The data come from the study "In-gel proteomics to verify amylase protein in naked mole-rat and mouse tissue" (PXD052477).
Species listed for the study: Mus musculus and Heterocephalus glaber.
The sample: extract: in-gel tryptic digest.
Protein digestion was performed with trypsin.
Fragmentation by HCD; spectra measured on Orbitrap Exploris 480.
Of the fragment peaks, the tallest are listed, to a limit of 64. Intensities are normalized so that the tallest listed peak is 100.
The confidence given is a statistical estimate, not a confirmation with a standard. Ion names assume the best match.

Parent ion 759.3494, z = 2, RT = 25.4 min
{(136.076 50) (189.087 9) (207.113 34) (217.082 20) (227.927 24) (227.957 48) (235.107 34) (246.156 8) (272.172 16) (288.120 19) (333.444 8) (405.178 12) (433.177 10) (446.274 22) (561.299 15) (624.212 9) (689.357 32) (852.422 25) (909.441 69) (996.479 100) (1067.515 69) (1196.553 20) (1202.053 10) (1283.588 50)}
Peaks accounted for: y2 +AR = 246.156; y4 +SI = 446.274; y5 +D = 561.299; y6 +Q = 689.357; y7 +Y = 852.422; y8 +G = 909.441; y9 +S = 996.479; y10 +A = 1067.515; y11 +E = 1196.553; y12 +S = 1283.588; b2 +YA = 235.107; b4-H2O = 433.177; a2 = 207.113; int. SE-CO = 189.087; int. SE = 217.082; int. ASE = 288.120; immonium Y = 136.076
Possible sequences:
1. YASEASGYQDSIAR [high]
Formula: C64H96N18O25 | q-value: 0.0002 | Order taken from the database: Y1-A2, S11-I12, A13-R14